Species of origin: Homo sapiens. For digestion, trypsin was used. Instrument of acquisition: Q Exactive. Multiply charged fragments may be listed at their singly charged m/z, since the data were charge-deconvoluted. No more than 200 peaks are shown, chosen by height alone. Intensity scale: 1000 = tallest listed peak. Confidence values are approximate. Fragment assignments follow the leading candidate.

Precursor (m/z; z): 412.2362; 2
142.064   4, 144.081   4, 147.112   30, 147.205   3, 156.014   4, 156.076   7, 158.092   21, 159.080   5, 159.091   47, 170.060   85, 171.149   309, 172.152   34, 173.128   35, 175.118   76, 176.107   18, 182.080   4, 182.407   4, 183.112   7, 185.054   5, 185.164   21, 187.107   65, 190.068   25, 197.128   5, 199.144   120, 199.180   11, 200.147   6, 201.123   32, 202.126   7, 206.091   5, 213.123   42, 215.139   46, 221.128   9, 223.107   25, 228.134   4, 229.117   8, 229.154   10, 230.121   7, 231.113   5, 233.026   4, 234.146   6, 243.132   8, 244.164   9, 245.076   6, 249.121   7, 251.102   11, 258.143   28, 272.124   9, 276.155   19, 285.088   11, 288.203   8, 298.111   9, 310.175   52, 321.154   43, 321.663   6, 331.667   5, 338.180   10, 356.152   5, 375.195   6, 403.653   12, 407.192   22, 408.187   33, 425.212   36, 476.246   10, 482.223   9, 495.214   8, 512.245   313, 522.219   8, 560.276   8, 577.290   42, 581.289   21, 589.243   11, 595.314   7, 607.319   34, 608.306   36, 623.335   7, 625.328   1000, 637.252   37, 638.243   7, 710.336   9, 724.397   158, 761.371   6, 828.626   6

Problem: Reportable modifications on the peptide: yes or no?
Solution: Modifications to report: none.

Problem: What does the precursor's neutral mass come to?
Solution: From (m/z − 1.00728) × 2 we get 822.458 Da.

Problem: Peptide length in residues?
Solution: Peptide length = 7 residues.

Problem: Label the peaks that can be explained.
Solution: 158.092 is y1-NH3+, 171.149 is a2+, 172.152 is a2+ isotope, 173.128 is LS-CO internal, 175.118 is y1+, 183.112 is LS-H2O internal, 199.144 is b2+, 200.147 is b2+ isotope, 201.123 is LS internal, 202.126 is LS internal isotope, 223.107 is SY-CO internal, 251.102 is SY internal, 321.154 is y2-NH3+, 338.180 is y2+, 408.187 is y3-NH3+, 425.212 is y3+, 495.214 is y4-NH3+, 512.245 is y4+, 607.319 is y5-H2O+, 608.306 is y5-NH3+, 625.328 is y5+, 724.397 is y6+

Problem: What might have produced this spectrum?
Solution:
#1 VVLSSYR, 0.99

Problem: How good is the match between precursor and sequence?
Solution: Taking 412.2373 as the calculated m/z, the error equals -2.6 ppm.

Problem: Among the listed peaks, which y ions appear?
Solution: y1, y2, y3, y4, y5 and y6.

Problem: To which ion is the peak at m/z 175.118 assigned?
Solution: The peak at m/z 175.118 is the ion y1+, which here means the last residue (R), charge 1+.

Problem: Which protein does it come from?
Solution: Methylosome protein WDR77 (WDR77, Q9BQA1), residues 158 to 164.